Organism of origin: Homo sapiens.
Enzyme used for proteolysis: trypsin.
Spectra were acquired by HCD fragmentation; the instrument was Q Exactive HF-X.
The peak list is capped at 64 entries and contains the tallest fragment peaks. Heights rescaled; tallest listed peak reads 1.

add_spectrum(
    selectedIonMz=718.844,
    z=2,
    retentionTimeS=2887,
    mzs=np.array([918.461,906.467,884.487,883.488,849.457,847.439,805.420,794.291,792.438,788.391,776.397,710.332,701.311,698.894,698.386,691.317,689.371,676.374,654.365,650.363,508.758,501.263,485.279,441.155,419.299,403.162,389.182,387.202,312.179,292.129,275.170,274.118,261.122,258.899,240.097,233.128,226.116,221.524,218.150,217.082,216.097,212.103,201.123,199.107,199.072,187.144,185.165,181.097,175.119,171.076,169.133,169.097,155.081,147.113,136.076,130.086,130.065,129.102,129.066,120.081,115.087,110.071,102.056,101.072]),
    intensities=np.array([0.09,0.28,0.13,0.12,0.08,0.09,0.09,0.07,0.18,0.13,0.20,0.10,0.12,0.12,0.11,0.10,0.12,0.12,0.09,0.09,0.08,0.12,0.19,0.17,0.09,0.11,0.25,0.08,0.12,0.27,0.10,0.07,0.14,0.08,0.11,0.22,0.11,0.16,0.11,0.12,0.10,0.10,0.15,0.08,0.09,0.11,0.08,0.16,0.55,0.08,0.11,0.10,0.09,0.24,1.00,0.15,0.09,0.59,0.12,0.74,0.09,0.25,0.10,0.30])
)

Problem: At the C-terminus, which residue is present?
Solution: Arginine, R.

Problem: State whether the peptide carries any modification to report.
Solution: Yes, as follows: cyclisation to pyroglutamate on the N-terminus.

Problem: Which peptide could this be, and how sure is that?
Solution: [Gln->pyro-Glu]-QQYQTEMEKLR - 0.99

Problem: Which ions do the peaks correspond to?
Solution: imm(Q) (101.072), imm(E) (102.056), imm(Y) (136.076), y1 (175.119), a2 (212.103), b2 (240.097), internal MEK (389.182), b3 (403.162), y8-18^2+ (508.758), y5 (676.374), precursor-17^2+ (710.332), y6-17 (788.391), y6 (805.420), y7 (906.467)

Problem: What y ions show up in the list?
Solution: y1, y5, y6 and y7.

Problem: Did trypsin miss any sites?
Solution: The missed-cleavage count is 1, with no cut after K9.

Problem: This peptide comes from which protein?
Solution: Golgin subfamily A member 4 (GOLGA4, Q13439), residues 636 to 646.

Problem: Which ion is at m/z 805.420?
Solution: Peak at m/z 805.420, assigned y6: the last 6 residues (EMEKLR), charge 1+.